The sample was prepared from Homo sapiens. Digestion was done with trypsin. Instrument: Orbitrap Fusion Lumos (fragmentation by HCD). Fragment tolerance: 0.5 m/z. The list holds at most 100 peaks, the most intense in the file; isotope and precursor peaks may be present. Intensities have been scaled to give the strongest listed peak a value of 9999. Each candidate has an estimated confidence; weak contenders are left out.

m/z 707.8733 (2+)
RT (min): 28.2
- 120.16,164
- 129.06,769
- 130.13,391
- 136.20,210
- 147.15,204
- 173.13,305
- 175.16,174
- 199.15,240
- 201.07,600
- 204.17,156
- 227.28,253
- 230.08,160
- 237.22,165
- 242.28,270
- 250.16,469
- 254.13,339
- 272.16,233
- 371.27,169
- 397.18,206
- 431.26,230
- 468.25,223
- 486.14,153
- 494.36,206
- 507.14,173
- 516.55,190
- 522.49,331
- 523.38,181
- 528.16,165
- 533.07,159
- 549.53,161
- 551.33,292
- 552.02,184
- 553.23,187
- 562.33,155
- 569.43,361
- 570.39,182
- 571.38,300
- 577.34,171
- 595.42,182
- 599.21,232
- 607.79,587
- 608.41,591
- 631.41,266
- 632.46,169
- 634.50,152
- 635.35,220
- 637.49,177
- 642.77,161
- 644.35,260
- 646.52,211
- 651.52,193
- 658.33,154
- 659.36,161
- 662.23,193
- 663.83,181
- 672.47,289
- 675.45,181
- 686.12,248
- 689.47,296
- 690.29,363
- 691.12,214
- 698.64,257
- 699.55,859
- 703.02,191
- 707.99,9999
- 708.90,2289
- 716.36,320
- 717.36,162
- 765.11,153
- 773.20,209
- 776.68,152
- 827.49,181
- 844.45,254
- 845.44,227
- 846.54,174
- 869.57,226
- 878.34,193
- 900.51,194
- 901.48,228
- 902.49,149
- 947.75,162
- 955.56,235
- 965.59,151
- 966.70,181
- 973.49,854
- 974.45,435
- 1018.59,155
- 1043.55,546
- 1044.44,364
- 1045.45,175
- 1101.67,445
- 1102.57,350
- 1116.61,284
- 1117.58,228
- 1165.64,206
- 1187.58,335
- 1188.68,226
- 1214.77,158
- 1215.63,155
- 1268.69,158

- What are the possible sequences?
  AELKEKFTAFCK
ID confidence: 0.99

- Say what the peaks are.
  120.16,imm. F
129.06,y1-H2O
147.15,y1
173.13,a2
201.07,b2
250.16,y2
397.18,y3
468.25,y4
569.43,y5
570.39,y5 M+1
571.38,b5
607.79,y10²⁺
672.47,y11²⁺
716.36,y6
717.36,y6 M+1
827.49,y7-NH3
844.45,y7
955.56,y8-H2O
973.49,y8
974.45,y8 M+1
1018.59,b9
1101.67,y9
1102.57,y9 M+1
1165.64,b10
1214.77,y10
1268.69,b11